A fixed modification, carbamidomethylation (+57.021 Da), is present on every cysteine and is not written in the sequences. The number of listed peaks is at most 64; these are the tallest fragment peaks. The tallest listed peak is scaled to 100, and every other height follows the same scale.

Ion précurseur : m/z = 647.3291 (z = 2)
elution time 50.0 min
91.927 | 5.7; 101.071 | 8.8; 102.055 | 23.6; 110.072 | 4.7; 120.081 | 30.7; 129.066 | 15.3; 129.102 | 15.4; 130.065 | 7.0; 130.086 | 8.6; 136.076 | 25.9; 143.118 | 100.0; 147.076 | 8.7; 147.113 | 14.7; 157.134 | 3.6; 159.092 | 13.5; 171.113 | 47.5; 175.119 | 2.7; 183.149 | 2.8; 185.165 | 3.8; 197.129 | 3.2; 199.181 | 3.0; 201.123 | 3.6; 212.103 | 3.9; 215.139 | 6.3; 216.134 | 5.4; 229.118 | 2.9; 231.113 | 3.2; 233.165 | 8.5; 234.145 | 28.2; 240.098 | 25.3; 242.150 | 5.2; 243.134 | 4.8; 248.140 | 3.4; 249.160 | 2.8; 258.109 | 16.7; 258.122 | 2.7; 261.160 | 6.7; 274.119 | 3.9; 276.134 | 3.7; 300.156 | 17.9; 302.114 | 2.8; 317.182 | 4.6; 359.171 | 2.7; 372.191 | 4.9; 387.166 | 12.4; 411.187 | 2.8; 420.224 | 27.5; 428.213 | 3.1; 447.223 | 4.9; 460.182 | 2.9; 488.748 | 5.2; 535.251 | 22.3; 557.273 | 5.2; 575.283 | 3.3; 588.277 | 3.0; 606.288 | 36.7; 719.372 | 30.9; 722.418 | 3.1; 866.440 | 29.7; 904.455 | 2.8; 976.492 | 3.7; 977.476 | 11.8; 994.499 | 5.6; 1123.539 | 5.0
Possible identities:
#1 GLEQFLADWSK	0.99
Modifications: none
Formula: C60H88N14O18
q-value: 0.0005
Protein: Probable transaldolase (tal, B5Y9V1)
Location: 201-211
Observed mass: 1292.644 Da
Fragment ions:
- 143.12: a2
- 171.11: b2
- 606.29: y5
- 719.37: y6
- 120.08: imm. F
- 866.44: y7
- 234.15: y2
- 420.22: y3
- 240.10: EQ-H2O internal
- 102.06: imm. E
- 535.25: y4
- 300.16: b3
- 258.11: EQ internal
- 129.10: y1-H2O
- 147.11: y1
- 159.09: imm. W
- 977.48: y8-NH3
- 101.07: imm. Q
- 130.09: y1-NH3
- 233.17: FL-CO internal
- 261.16: FL internal
- 215.14: LE-CO internal
- 994.50: y8
- 216.13: y2-H2O
- 488.75: y8-H2O^2
- 557.27: b5-H2O
- 1123.54: y9
- 447.22: FLAD internal
- 243.13: LE internal
- 274.12: WS internal
- 976.49: y8-H2O
- 276.13: QF internal
- 248.14: QF-CO internal
- 575.28: b5
- 428.21: b4
- 588.28: y5-H2O
- 460.18: ADWS internal
- 411.19: b4-NH3
- 302.11: DW internal

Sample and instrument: Sample details: organism: SEM1b microbial consortium (Ruminiclostridium thermocellum, Coprothermobacter proteolyticus, Methanothermobacter thermautotrophicus and others); material: cells from culture; medium: spruce cellulose medium; time: 13 h. Protein cleavage by trypsin. Instrument and fragmentation method: Q Exactive, HCD.